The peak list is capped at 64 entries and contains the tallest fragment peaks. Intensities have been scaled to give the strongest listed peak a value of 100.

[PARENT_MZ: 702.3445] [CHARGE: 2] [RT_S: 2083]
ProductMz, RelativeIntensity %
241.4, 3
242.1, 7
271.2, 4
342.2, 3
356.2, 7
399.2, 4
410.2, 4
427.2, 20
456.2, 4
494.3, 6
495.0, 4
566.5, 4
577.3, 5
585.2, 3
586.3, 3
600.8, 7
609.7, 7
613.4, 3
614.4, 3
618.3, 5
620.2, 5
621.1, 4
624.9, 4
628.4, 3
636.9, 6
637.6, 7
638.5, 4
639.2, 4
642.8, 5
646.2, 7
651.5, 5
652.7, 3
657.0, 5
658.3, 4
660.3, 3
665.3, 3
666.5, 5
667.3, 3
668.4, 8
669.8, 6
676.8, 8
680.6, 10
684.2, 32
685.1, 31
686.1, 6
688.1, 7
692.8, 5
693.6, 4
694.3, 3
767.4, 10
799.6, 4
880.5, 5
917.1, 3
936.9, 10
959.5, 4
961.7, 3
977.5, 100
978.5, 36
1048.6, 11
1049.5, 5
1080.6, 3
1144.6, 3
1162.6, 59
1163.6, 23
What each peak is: 494.3 y4+, 767.4 y7+, 880.5 y8+, 977.5 y9+, 1048.6 y10+, 1162.6 y11+, 242.1 b2+, 356.2 b3+, 427.2 b4+, 959.5 y9-H2O+, 1144.6 y11-H2O+, 410.2 b4-NH3+, 399.2 a4+, 978.5 y9+ iso1, 1049.5 y10+ iso1, 1163.6 y11+ iso1
Potential peptides:
  IQNAPLSGEDMTK: 0.99
Modifications: none
Monoisotopic mass: 1402.6762 Da
Precursor mass error: -1.3 ppm
Explained intensity: 52%
Bond coverage: 6 of 12
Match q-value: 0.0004
Protein match: Molecular chaperone HtpG (SAMN02745229_01475, A0A1M5YH52)
Precursor neutral mass: 1402.674 Da
Order taken from the database: I1-Q2, S7-E9, D10-K13

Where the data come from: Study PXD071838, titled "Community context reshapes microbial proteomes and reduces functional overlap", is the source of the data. The enzyme used for digestion was trypsin. Fragmentation: CID. Fragment masses are of low resolution, good to about 0.5 m/z.